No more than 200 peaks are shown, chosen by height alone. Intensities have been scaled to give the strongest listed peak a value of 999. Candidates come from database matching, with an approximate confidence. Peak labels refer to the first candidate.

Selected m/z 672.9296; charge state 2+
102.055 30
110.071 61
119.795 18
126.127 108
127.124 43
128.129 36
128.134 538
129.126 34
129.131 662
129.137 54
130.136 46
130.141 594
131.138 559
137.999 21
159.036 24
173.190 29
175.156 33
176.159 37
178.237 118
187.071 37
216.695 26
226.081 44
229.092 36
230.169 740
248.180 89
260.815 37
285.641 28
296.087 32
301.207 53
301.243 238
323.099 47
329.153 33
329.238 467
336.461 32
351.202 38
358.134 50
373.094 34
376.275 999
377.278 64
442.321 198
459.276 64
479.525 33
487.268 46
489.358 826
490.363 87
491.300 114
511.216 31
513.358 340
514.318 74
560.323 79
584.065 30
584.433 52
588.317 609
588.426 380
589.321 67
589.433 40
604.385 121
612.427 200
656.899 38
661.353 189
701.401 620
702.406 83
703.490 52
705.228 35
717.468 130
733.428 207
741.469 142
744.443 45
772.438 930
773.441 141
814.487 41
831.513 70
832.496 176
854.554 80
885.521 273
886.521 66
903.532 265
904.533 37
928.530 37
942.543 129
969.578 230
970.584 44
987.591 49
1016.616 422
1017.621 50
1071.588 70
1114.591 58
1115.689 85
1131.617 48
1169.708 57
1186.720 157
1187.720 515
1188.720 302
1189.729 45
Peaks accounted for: 376.28 = y1, 491.30 = y2, 604.39 = y3, 733.43 = y4, 832.50 = y5, 903.53 = y6, 1016.62 = y7, 329.24 = b1, 442.32 = b2, 513.36 = b3, 612.43 = b4, 741.47 = b5, 854.55 = b6, 969.58 = b7, 814.49 = y5-H2O, 885.52 = y6-H2O, 301.24 = a1, 584.43 = a4, 102.06 = immonium E, 230.17 = intact tag, 126.13 = reporter, 127.12 = reporter, 128.13 = reporter, 128.13 = reporter, 129.13 = reporter, 129.13 = reporter, 129.14 = reporter, 130.14 = reporter, 130.14 = reporter, 131.14 = reporter, 377.28 = y1 isotope, 886.52 = y6-H2O isotope, 904.53 = y6 isotope, 970.58 = b7 isotope, 1017.62 = y7 isotope
Ranked matches:
- (tmt)-VIAVELDK(tmt) (prob. 99%)
Modified residues: a TMT 6/10/11-plex tag on the N-terminus and a TMT 6/10/11-plex tag on K8
Error: +1.2 ppm
Species: Felis catus
Peptide ends: one end was not made by the enzyme
Order not shown by the fragments: none

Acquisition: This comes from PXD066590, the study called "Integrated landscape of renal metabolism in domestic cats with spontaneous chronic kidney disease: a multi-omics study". Species sampled: Felis catus. Recorded for this sample: material: kidney cortex. Proteins were digested with trypsin. Source instrument: Orbitrap Fusion Lumos.